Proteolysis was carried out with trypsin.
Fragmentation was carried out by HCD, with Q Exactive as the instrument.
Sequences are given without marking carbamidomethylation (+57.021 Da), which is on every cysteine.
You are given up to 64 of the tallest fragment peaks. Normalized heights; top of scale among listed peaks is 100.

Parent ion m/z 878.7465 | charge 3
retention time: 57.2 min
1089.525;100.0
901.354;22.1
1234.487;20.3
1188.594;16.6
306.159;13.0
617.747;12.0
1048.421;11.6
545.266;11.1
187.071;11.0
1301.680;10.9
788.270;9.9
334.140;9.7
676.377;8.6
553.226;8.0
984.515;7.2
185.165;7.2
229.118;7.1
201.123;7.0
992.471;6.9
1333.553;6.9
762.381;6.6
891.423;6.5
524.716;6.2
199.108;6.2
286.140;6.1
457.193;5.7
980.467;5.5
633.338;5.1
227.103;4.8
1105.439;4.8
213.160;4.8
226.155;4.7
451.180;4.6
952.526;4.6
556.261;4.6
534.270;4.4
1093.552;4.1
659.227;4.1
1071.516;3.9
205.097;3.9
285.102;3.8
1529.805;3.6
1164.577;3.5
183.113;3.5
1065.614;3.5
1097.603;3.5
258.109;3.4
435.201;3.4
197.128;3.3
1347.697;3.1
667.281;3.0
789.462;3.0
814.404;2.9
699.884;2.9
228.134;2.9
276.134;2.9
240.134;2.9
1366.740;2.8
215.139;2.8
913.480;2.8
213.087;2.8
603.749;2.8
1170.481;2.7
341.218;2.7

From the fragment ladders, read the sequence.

Charge 3+ and m/z 878.7465 put the neutral mass of the precursor at 2633.218 Da.

y-ion ladder, read starting at the C-terminus, from H2O plus a proton (19.018):
y2 306.159: +287.141 = a mass that would fit M + R, or T + W
y3 435.201: +129.042 = E
y4 534.270: +99.069 = V
y5 633.338: +99.068 = V
y6 762.381: +129.043 = E
y7 891.423: +129.042 = E
y8 992.471: +101.048 = T
y9 1089.525: +97.054 = P
y10 1188.594: +99.069 = V
y11 1301.680: +113.086 = L/I
End of the y ladder to MH+: 1332.54 = a gap (residues unknown)

b ladder, starting at 1.007 for a proton, read from the N-terminus:
b2 285.102: +284.095 = a mass that would fit H + M(+15.99)
b? 659.227: +374.125 = a gap (residues unknown)
b? 788.270: +129.043 = E
b? 901.354: +113.084 = L/I
b? 1048.421: +147.067 = F
b? 1105.439: +57.018 = G
b? 1234.487: +129.048 = E
b? 1333.553: +99.066 = V

From these steps alone: [284.095 Da][374.125 Da]ELFGEVLVPTEEVVE[287.141 Da]. L stands for leucine or isoleucine, which have the same mass.

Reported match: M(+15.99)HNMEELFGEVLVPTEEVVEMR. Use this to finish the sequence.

M(+15.99)H weighs 284.094, for the gap of 284.095.
NME weighs 374.126, for the gap of 374.125.
MR weighs 287.142, for the gap of 287.141.
The peptide's calculated mass is 2633.218 Da.

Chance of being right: 0.95
Other candidates: MHNM(+15.99)EELFGEVLVPTEEVVEMR 0.05
Marked peaks, taking the likeliest candidate:
| m/z | ion |
|---|---|
| 306.159 | y_2 |
| 435.201 | y_3 |
| 534.270 | y_4 |
| 633.338 | y_5 |
| 762.381 | y_6 |
| 891.423 | y_7 |
| 992.471 | y_8 |
| 1089.525 | y_9 |
| 545.266 | y_9^2 |
| 1188.594 | y_10 |
| 1301.680 | y_11 |
| 285.102 | b_2 |
| 659.227 | b_5 |
| 788.270 | b_6 |
| 901.354 | b_7 |
| 451.180 | b_7^2 |
| 1048.421 | b_8 |
| 524.716 | b_8^2 |
| 1105.439 | b_9 |
| 553.226 | b_9^2 |
| 1234.487 | b_10 |
| 617.747 | b_10^2 |
| 1333.553 | b_11 |
| 667.281 | b_11^2 |
| 1071.516 | y_9-H2O |
| 1170.481 | b_10-CH4SO |
| 185.165 | int. VL-CO |
| 187.071 | int. GE |
| 197.128 | int. VP |
| 199.108 | int. PT |
| 201.123 | int. EV-CO |
| 205.097 | int. FG |
| 213.160 | int. VL |
| 229.118 | int. EV |
| 286.140 | int. GEV |
| 334.140 | int. FGE |
| 457.193 | int. PTEE |
| 556.261 | int. PTEEV |